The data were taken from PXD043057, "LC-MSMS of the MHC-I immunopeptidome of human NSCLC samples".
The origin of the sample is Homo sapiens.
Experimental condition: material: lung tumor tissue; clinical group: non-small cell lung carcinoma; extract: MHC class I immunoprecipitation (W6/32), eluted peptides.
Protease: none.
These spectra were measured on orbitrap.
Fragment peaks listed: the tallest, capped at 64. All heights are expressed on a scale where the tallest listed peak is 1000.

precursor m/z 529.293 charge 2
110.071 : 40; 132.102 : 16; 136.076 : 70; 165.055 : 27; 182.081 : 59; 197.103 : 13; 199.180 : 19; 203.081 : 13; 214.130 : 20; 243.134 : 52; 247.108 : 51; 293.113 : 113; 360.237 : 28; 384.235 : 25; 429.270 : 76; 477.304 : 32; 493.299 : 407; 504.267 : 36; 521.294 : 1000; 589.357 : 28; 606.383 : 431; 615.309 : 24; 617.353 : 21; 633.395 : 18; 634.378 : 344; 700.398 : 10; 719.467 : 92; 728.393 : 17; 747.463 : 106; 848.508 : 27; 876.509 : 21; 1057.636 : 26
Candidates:
1. GRLGHILEY, probability 0.99
Modifications: none | Chemical formula: C48H76N14O13 | Bond coverage: 6 of 8 | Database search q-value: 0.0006 | Taxon: Homo sapiens
Peaks accounted for:
y1 182.081
b2 214.130
b4 384.235
b5 521.294
b6 634.378
b7 747.463
b8 876.509
y2-H2O 293.113
b2-NH3 197.103
b5-NH3 504.267
b6-NH3 617.353
a5 493.299
a6 606.383
a7 719.467
a8 848.508
LE internal 243.134
immonium H 110.071
immonium Y 136.076